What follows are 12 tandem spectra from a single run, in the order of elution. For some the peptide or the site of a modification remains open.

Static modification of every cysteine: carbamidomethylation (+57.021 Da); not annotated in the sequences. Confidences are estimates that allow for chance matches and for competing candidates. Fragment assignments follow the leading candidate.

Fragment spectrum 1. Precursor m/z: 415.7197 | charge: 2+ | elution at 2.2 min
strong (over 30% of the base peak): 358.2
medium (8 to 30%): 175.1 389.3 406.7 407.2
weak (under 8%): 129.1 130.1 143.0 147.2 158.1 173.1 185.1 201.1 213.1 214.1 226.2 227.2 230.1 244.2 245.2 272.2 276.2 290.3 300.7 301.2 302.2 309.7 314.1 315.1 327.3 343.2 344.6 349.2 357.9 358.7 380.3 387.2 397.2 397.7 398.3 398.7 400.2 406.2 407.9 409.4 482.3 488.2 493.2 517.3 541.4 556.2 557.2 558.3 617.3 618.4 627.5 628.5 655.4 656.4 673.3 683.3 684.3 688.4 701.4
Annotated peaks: 358.2 is y6(2+); 406.7 is p-H2O(2+); 175.1 is y1; 389.3 is y3; 309.7 is y5(2+); 517.3 is y4; 656.4 is b6; 618.4 is y5; 314.1 is b3; 541.4 is b5; 158.1 is y1-NH3
Suggested sequence: DPTKVDR (strong, 95%)
Calculated monoisotopic mass: 829.4294 Da | Observed mass: 829.425 Da

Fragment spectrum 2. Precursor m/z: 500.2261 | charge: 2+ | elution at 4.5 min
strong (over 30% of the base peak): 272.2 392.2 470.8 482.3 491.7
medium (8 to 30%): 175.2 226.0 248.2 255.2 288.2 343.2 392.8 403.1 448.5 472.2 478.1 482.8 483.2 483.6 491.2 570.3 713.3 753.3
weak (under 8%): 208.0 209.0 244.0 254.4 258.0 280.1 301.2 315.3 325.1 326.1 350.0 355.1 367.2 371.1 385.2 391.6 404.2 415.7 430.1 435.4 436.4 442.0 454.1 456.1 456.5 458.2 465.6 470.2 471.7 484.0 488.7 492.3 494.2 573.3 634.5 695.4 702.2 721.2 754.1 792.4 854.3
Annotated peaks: no ion series assigned
Suggested sequence: not identified
Observed mass: 998.438 Da

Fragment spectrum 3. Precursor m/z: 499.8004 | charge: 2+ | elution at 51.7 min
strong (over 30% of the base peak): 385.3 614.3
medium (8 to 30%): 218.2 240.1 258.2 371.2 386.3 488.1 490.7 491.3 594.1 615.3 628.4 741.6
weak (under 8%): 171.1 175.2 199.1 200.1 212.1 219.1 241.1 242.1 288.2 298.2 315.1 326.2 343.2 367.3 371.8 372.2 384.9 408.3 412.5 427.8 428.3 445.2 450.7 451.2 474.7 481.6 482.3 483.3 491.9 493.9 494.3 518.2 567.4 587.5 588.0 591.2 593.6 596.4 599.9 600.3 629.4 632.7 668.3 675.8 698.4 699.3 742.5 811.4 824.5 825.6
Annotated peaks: 385.3 is y3; 614.3 is b6; 386.3 is y3 13C; 615.3 is b6 13C; 628.4 is y5; 371.2 is b4; 490.7 is p-H2O(2+); 240.1 is b3-H2O; 741.6 is y6; 258.2 is b3; 629.4 is y5 13C; 343.2 is a4; 742.5 is y6 13C; 427.8 is y7(2+); 175.2 is y1; 596.4 is b6-H2O; 288.2 is y2; 367.3 is y3-H2O
Suggested sequence: GSILKDPLR (strong, 90%)
Calculated monoisotopic mass: 997.5920 Da | Observed mass: 997.586 Da

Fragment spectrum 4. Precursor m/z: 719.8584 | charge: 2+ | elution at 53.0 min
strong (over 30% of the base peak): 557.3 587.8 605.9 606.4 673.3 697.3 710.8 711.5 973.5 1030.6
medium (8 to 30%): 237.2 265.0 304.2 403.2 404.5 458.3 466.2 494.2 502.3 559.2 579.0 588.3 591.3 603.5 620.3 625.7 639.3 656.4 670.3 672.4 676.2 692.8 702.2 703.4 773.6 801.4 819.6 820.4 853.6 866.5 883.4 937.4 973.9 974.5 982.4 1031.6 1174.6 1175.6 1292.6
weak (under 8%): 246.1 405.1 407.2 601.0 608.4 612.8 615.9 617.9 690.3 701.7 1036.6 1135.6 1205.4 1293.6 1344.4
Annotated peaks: 710.8 is p-H2O(2+); 605.9 is y12(2+); 557.3 is y11(2+); 1030.6 is b11-H2O; 1031.6 is b11-H2O 13C; 676.2 is y6; 466.2 is a5; 304.2 is y2; 591.3 is b6; 494.2 is b5; 1135.6 is b12; 405.1 is b4-H2O
Suggested sequence: DLPPAPTAPSTSER (moderate, 70%)
Observed mass: 1437.702 Da

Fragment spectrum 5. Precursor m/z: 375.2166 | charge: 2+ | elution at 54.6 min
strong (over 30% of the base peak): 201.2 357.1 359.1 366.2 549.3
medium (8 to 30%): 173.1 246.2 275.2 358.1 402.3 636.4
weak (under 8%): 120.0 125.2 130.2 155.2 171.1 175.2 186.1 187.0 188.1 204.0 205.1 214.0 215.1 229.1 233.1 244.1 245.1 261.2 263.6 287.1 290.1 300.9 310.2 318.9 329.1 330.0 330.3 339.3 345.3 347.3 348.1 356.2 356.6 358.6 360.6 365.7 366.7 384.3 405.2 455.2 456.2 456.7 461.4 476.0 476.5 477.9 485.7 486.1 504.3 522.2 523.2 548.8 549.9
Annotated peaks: 549.3 is y5; 201.2 is b2; 366.2 is p-H2O(2+); 402.3 is y4; 173.1 is a2; 636.4 is y6; 275.2 is y5(2+); 246.2 is y2; 345.3 is y3; 175.2 is y1; 504.3 is b5; 405.2 is b4
Suggested sequence: LSFGVAR (strong, 95%)
Calculated monoisotopic mass: 748.4232 Da | Observed mass: 748.419 Da

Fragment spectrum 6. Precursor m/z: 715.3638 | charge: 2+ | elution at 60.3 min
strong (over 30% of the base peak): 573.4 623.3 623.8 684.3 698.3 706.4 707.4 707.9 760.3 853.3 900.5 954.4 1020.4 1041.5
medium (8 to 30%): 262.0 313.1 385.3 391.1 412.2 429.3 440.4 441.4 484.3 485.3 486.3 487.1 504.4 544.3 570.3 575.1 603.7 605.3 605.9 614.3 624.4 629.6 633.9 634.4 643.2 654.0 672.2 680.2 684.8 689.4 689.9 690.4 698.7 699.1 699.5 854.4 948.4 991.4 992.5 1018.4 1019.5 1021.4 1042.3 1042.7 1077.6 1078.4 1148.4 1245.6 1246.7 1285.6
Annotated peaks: no ion series assigned
Suggested sequence: not identified
Observed mass: 1428.713 Da

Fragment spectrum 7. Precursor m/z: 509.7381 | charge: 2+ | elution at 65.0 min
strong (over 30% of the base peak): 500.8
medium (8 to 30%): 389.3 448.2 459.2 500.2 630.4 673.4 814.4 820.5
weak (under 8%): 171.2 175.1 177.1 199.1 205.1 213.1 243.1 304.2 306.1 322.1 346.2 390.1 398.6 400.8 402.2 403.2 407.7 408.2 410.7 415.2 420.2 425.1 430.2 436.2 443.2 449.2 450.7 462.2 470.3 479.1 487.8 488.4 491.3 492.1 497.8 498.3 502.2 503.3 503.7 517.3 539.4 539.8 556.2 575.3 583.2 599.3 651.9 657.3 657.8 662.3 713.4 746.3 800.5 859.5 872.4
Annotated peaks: 500.8 is p-H2O(2+); 814.4 is y6; 407.7 is y6(2+); 177.1 is a2; 713.4 is y5; 436.2 is y3; 205.1 is b2; 306.1 is b3; 599.3 is y4; 583.2 is b5; 304.2 is y2-H2O; 175.1 is y1; 420.2 is b4; 322.1 is y2
Suggested sequence: GFTNYNFR (strong, 90%)
Calculated monoisotopic mass: 1017.4668 Da | Observed mass: 1017.462 Da

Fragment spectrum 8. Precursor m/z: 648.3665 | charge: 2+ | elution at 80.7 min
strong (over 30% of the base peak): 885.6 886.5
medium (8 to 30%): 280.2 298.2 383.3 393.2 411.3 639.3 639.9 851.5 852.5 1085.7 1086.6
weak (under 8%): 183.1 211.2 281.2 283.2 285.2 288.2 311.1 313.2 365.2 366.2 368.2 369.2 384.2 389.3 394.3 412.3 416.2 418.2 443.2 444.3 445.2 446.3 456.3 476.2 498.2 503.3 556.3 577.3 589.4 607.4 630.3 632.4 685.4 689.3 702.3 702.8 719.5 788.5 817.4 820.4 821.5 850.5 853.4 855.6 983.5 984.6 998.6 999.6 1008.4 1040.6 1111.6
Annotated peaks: 885.6 is y9; 886.5 is y9 13C; 393.2 is b4-H2O; 1085.7 is y11; 411.3 is b4; 280.2 is b3-H2O; 298.2 is b3; 639.3 is p-H2O(2+); 383.3 is a4; 1086.6 is y11 13C; 850.5 is b9; 211.2 is b2; 998.6 is y10; 689.3 is y7; 503.3 is y5; 446.3 is y4; 788.5 is y8; 999.6 is y10 13C; 183.1 is a2; 412.3 is b4 13C; 607.4 is b6
Suggested sequence: PISIPVGEGTLGR (strong, 90%)
Calculated monoisotopic mass: 1294.7245 Da | Observed mass: 1294.718 Da

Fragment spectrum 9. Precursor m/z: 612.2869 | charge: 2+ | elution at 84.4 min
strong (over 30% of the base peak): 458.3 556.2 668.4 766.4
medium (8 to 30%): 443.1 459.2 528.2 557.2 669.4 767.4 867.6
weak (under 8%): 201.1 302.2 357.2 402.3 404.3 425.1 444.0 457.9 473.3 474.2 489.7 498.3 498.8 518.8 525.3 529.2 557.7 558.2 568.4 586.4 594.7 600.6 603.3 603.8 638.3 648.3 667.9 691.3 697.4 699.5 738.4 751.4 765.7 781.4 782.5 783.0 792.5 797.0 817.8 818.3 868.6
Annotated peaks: no ion series assigned
Suggested sequence: no peptide assigned
Observed mass: 1222.559 Da

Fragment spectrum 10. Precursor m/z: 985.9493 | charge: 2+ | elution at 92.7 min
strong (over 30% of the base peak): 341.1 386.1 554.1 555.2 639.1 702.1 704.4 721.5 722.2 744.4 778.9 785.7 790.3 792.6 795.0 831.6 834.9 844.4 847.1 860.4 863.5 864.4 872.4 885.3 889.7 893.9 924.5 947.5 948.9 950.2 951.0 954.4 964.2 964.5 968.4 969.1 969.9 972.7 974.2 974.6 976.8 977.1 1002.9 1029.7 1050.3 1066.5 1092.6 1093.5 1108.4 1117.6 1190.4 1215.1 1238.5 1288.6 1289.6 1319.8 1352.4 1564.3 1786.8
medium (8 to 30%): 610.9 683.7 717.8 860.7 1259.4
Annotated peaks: no ion series assigned
Suggested sequence: none found
Observed mass: 1969.884 Da

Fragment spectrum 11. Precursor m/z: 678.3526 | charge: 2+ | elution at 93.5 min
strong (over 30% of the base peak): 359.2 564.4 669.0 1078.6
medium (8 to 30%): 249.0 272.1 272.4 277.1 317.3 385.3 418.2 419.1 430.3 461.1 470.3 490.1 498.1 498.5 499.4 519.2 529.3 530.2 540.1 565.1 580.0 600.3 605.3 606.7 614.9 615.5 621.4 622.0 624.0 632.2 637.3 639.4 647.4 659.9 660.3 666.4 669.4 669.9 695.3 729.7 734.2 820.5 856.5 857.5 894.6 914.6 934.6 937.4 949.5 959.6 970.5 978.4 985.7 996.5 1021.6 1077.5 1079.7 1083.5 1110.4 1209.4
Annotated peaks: 669.0 is p-H2O(2+); 564.4 is y11(2+); 1021.6 is b10-H2O; 622.0 is y12(2+); 317.3 is y3; 959.6 is y9; 1110.4 is b11; 1209.4 is b12; 430.3 is y4
Suggested sequence: (+42.01)-ADPAGEELTLAVK (moderate, 80%)
Observed mass: 1354.691 Da

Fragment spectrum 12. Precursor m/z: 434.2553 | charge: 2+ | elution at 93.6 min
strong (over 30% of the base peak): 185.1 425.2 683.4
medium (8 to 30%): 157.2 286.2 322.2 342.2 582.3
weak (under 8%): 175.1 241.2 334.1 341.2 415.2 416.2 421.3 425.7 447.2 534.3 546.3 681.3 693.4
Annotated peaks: 683.4 is y5; 425.2 is p-H2O(2+); 185.1 is b2; 157.2 is a2; 582.3 is y4; 342.2 is y5(2+); 322.2 is y2; 286.2 is b3; 546.3 is b5; 415.2 is b4-H2O; 175.1 is y1; 693.4 is b6
Suggested sequence: AITFLFR (moderate, 70%)
Observed mass: 866.496 Da

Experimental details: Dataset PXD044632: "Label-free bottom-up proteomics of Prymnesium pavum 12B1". In terms of species, the sample is from Prymnesium parvum. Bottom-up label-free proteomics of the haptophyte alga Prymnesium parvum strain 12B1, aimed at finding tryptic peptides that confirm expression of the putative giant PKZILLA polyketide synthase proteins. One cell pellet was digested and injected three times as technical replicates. Enzyme: trypsin. Setup: Orbitrap Fusion, CID. Fragment masses are of low resolution, good to about 0.5 m/z.